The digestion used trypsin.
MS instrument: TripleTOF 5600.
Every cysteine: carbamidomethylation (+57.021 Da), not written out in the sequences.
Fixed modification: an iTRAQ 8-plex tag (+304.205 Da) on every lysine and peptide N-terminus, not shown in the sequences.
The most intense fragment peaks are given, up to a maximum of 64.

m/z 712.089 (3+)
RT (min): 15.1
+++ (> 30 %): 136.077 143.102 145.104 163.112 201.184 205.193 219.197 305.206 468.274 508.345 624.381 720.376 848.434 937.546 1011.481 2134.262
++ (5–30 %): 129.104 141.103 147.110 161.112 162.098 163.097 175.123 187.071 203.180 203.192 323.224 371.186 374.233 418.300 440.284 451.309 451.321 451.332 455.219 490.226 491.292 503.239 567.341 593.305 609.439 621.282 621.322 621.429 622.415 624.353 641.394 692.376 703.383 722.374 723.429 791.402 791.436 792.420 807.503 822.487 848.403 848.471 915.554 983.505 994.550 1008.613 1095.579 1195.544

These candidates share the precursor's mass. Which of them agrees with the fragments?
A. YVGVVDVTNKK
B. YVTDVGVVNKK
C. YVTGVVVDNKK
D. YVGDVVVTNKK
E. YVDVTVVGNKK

Answer: A

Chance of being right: 98%
Ions assigned: 136.077 (imm. Y); 440.284 (a1); 451.321 (y1); 468.274 (b1); 567.341 (b2); 624.353 (b3); 723.429 (b4); 822.487 (b5); 937.546 (b6)